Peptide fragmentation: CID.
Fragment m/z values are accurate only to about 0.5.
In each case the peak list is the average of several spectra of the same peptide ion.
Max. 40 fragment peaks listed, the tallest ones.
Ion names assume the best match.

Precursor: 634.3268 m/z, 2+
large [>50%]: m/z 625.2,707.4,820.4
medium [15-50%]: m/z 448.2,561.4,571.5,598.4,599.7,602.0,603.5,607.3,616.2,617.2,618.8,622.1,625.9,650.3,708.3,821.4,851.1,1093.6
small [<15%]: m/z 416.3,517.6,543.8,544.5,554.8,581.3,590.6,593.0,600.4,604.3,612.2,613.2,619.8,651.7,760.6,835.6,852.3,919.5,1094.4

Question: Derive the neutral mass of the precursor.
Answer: Applying (m/z − 1.00728) × 2 yields 1266.639 Da.

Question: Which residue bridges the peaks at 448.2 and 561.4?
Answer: The difference is 113.2, which corresponds to leucine or isoleucine (L/I), residue mass 113.1.

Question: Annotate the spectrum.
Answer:
416.3	y3
448.2	b4
517.6	y9++
561.4	b5
600.4	b6-H2O
625.2	p-H2O++
650.3	y5
707.4	y6
708.3	y6 13C
820.4	y7
821.4	y7 13C
919.5	y8
1093.6	b10
1094.4	b10 13C

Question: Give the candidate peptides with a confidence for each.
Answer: SFNVIGSM(+15.99)QLR (very strong)